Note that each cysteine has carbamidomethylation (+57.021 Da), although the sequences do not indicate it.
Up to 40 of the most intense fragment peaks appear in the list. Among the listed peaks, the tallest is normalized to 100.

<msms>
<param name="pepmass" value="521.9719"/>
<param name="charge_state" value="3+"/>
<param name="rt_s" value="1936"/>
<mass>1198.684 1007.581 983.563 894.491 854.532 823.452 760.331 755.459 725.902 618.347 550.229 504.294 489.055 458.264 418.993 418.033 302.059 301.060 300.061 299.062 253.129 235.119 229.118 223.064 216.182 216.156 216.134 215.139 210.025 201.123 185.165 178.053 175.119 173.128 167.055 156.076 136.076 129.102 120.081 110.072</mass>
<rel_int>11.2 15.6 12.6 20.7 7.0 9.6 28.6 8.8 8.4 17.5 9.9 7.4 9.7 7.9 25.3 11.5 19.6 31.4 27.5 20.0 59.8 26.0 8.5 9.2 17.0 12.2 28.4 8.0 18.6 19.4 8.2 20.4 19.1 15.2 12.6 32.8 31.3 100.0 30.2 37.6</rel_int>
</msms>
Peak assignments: 253.129 is y2; 110.072 is imm. H; 156.076 is y1; 120.081 is imm. F; 235.119 is y2-H2O; 894.491 is y8; 201.123 is b2; 618.347 is y11^2+; 1007.581 is y9; 173.128 is a2; 823.452 is y7; 725.902 is y13^2+; 458.264 is b4; 504.294 is y9^2+
Shortlist:
  ISKEVLAGRPLFPH (99%)
Modified residues: none; Calculated monoisotopic mass: 1562.8933 Da; Matched intensity: 37%; Bond coverage: 9 of 13; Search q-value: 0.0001; Protein match: Heterogeneous nuclear ribonucleoprotein U (HNRNPU, Q00839); Position in protein: 434-447; Organism: Homo sapiens; Precursor neutral mass: 1562.894 Da

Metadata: The sample originates from Homo sapiens. The proteins underwent trypsin digestion.